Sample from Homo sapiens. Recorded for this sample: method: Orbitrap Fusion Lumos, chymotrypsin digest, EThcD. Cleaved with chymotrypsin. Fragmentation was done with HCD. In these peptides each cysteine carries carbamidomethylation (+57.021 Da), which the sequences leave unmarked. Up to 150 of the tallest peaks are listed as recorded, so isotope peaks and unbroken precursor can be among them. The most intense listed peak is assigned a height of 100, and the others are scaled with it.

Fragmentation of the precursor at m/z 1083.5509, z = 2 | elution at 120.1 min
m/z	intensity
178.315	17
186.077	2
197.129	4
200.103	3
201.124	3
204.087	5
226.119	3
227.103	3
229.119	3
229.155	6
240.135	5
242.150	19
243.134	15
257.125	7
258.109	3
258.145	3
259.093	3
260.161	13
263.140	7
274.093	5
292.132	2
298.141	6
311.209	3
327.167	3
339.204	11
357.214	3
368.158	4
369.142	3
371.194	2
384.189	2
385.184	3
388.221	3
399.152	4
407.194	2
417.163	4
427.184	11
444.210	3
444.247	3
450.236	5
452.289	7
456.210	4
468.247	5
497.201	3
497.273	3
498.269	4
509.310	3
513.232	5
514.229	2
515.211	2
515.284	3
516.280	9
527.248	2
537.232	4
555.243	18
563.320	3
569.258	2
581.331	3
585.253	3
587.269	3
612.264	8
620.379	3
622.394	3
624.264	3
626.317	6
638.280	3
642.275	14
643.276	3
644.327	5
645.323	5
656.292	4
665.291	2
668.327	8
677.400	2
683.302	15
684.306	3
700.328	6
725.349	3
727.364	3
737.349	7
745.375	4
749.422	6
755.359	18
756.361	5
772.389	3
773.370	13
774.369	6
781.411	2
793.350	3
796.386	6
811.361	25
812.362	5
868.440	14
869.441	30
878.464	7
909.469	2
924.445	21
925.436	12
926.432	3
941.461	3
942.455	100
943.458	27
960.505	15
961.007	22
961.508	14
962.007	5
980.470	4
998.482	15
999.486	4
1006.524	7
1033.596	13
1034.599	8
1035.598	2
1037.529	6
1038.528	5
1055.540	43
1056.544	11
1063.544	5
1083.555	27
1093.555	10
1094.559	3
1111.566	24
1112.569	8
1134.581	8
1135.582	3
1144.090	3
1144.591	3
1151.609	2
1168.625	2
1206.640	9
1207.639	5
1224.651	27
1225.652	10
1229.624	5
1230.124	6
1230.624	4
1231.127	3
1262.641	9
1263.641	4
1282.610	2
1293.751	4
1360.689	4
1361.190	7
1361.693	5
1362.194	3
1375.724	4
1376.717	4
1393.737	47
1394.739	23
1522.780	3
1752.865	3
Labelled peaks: y2 at 260.161, y4 at 388.221, y5 at 516.280, y9 at 942.455, y10 at 1055.540, y11 at 1168.625, y14 at 1393.737, y15 at 1522.780, b3 at 258.145, b4 at 357.214, b5 at 444.247, b6 at 515.284, b7 at 644.327, b8 at 773.370, b11 at 998.482, b12 at 1111.566, b13 at 1224.651, y2-H2O at 242.150, y2-NH3 at 243.134, y4-NH3 at 371.194, y9-H2O at 924.445, y9-NH3 at 925.436, y10-H2O at 1037.529, y14-H2O at 1375.724, b3-H2O at 240.135, b4-H2O at 339.204, b6-H2O at 497.273, b7-H2O at 626.317, b8-H2O at 755.359, b11-H2O at 980.470, b12-H2O at 1093.555, b13-H2O at 1206.640, a8 at 745.375, prec^2 at 1083.555, int(AQ) at 200.103, int(LS) at 201.124, int(PGA) at 226.119, int(EP) at 227.103, int(QGA) at 257.125, int(EQ) at 258.109, int(EE) at 259.093, int(PAE) at 298.141, int(QGAQ) at 385.184, int(SAEE) at 417.163, int(AEEP) at 427.184, int(PGAIL) at 452.289, int(PAEEQ) at 555.243, int(PAEEQG) at 612.264, b8-H2O+i at 756.361, b8+i at 774.369, y9-NH3+i at 926.432, y9+i at 943.458, b11+i at 999.486, y10-H2O+i at 1038.528, y10+i at 1056.544, b12-H2O+i at 1094.559, b12+i at 1112.569, b13-H2O+i at 1207.639, b13+i at 1225.652, y14-H2O+i at 1376.717, y14+i at 1394.739
Possible peptides:
1. GLSVSAEEPGAILPAEEQGAQL [0.99]
Formula: C93H152N24O35
Calculated monoisotopic mass: 2165.0852 Da
Precursor mass error: +0.9 ppm
Explained intensity: 58%
Source protein: Transmembrane protein 132A (TMEM132A, Q24JP5)
Protein positions: 703-724